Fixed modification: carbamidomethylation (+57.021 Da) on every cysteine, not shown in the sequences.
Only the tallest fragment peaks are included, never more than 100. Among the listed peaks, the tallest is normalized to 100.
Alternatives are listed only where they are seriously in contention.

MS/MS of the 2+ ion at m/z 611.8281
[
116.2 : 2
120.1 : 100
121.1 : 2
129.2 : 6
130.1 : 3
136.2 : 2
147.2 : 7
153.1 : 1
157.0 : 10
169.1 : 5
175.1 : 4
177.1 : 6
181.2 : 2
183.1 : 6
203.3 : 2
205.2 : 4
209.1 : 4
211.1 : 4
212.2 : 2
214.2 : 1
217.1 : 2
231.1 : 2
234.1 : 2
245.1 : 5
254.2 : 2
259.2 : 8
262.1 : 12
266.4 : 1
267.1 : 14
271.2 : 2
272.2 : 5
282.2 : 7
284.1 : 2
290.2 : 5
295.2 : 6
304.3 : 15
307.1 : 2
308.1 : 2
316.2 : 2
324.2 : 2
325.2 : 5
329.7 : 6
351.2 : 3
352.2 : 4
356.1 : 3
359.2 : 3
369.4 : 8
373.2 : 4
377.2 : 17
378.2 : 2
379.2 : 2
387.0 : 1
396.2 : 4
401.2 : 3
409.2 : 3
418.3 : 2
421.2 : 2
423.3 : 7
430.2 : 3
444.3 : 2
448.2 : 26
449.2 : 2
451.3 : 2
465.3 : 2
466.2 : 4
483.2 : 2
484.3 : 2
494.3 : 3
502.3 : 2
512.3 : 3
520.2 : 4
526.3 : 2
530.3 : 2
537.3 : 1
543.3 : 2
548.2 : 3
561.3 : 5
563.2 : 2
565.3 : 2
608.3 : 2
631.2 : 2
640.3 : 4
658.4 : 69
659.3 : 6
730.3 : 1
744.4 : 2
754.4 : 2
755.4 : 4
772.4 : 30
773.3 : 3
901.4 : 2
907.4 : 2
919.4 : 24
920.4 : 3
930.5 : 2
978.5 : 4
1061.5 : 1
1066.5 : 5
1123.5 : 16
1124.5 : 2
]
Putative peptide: VGFFNPIASE[+14.0157]K
Confidence: 0.90
Chemical formula: C58H87N13O16
Theoretical neutral mass: 1221.6394 Da
Explained intensity: 63%
Bonds covered: 10 of 10
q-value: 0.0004
Neutral mass: 1221.642 Da
Order not shown by the fragments: none
Assigned peaks:
- imm F, 120.1
- y(1), 147.2
- b(2), 157.0
- y(2), 290.2
- b(3), 304.3
- y(6)^2+, 329.7
- y(3)-18, 359.2
- y(3), 377.2
- y(3) 13C, 378.2
- a(4), 423.3
- y(4)-18, 430.2
- y(4), 448.2
- y(4) 13C, 449.2
- b(4), 451.3
- b(5)-17, 548.2
- y(5), 561.3
- y(6)-18, 640.3
- y(6), 658.4
- y(6) 13C, 659.3
- y(7)-18, 754.4
- y(7)-17, 755.4
- y(7), 772.4
- y(7) 13C, 773.3
- y(8), 919.4
- y(8) 13C, 920.4
- y(9), 1066.5
- y(10), 1123.5
- y(10) 13C, 1124.5

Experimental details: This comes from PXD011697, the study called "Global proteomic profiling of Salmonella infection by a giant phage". The sample derives from Salmonella phage SPN3US. The sample: material: cells; medium: M9CA medium with glucose. The enzyme used for digestion was trypsin. The mass spectrometer used for acquisition was Orbitrap Fusion Lumos. Fragment masses are of low resolution, good to about 0.5 m/z.